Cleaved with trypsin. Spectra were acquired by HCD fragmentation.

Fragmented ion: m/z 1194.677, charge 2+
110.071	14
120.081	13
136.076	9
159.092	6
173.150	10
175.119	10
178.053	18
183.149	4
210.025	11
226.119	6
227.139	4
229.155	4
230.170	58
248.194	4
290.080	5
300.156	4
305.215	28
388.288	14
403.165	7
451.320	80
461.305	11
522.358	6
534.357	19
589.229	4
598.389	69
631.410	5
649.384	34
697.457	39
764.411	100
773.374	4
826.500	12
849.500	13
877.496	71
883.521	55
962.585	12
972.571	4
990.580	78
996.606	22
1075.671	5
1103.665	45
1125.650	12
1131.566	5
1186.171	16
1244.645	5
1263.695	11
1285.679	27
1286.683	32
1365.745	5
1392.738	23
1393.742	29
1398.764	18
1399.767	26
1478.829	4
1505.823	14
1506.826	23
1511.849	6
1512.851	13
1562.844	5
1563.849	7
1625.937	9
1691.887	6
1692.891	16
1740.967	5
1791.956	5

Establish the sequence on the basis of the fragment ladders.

The precursor appears at m/z 1194.677 with charge 2+; its neutral mass is 2387.339 Da.

y ions read from the C-terminal end; the starting point is water plus a proton (19.018):
y1 451.320: +432.302 = K(+304.21)
y2 598.389: +147.069 = F
y3 697.457: +99.068 = V
y4 826.500: +129.043 = E
y5 883.521: +57.021 = G
y6 996.606: +113.085 = L/I
y7 1125.650: +129.044 = E
y8 1285.679: +160.029 = C(+57.02)
y9 1398.764: +113.085 = L/I
y10 1511.849: +113.085 = L/I
Spacing between the final y ion and MH+: 876.50 = a gap that this step does not resolve

b series, N-terminal residue first, counted from a proton (1.007):
b2 534.357: +533.350 = a gap that may be K(+304.21) + T (this step gives no order)
b3 649.384: +115.027 = D
b4 764.411: +115.027 = D
b5 877.496: +113.085 = L/I
b6 990.580: +113.084 = L/I
b7 1103.665: +113.085 = L/I
b8 1263.695: +160.030 = C(+57.02)
b9 1392.738: +129.043 = E
b10 1505.823: +113.085 = L/I
b11 1562.844: +57.021 = G
b12 1691.887: +129.043 = E
Remaining mass between the last b ion and MH+ - H2O: 678.45 = a gap that this step does not resolve

The steps fix [533.350 Da]DDLLLC[+57.0215]ELGEVFK[+304.2071], where a mass stands for residues that they leave open. Any L could be I.

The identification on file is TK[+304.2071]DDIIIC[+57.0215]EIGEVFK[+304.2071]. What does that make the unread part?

533.350: TK[+304.2071], 533.350 by calculation
Total: 2387.327 Da calculated, 2387.339 Da from the precursor.

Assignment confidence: 0.99
Fragment ions: 120.081 is immonium F; 290.080 is internal C[+57.0215]E; 300.156 is internal EIG; 305.215 is whole tag; 403.165 is internal IC[+57.0215]E; 451.320 is y1; 534.357 is b2; 598.389 is y2; 649.384 is b3; 697.457 is y3; 764.411 is b4; 826.500 is y4; 849.500 is a5; 877.496 is b5; 883.521 is y5; 962.585 is a6; 972.571 is b6-18; 990.580 is b6; 996.606 is y6; 1075.671 is a7; 1103.665 is b7; 1125.650 is y7; 1263.695 is b8; 1285.679 is y8; 1286.683 is y8 iso1; 1392.738 is b9; 1393.742 is b9 iso1; 1398.764 is y9; 1399.767 is y9 iso1; 1505.823 is b10; 1506.826 is b10 iso1; 1511.849 is y10; 1562.844 is b11; 1563.849 is b11 iso1; 1691.887 is b12